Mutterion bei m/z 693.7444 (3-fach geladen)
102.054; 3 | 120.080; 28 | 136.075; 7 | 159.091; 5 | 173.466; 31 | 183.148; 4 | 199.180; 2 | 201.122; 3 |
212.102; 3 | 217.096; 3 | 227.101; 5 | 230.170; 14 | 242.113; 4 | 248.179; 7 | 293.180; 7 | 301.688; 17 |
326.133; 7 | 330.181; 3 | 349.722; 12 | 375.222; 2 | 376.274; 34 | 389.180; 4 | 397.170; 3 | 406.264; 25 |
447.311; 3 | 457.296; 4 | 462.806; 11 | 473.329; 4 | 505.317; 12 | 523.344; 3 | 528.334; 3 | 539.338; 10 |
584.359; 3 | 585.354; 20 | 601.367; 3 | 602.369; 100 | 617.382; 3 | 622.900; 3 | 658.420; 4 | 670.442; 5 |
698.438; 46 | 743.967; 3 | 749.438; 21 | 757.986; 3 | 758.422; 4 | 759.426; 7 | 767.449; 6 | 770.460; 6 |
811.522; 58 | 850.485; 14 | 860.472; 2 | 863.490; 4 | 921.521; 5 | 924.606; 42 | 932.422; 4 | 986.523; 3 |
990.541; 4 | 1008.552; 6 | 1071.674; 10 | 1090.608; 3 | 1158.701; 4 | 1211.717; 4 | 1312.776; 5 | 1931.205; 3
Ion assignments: 102.054 [E immonium]; 120.080 [F immonium]; 227.101 [int(PE)]; 230.170 [intact tag]; 301.688 [y3 2+]; 375.222 [y4 2+]; 376.274 [y1]; 457.296 [b2]; 505.317 [y2]; 584.359 [y3-H2O]; 585.354 [b3]; 602.369 [y3]; 670.442 [a4]; 698.438 [b4]; 749.438 [y4]; 811.522 [b5]; 850.485 [y5]; 921.521 [y6]; 924.606 [b6]; 990.541 [y7-H2O]; 1008.552 [y7]; 1071.674 [b7]; 1158.701 [b8]; 1312.776 [b10-H2O]
Peptide: [TMT6plex]-NIQILLFSATFPEK[TMT6plex] [very strong, 99%]
Molecular formula: C93[13C]8H161N19[15N]2O25; Monoisotopic mass: 2078.2182 Da; Mass error: -3.3 ppm; Bonds covered: 12 of 13; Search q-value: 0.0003; Protein's organism: Chaetomium thermophilum; Residues the ladder does not order: N1-I2

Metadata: The origin of the sample is Thermochaetoides thermophila. Recorded for this sample: strain: CGMCC 3.17990; material: mycelium; medium: CCM medium; time: 3 days growth; temperature: 30, 50 and 55 °C mixed in one TMT set; fraction: 11. Digested with trypsin. The mass spectrometer used was Q Exactive Plus, with HCD as the fragmentation method.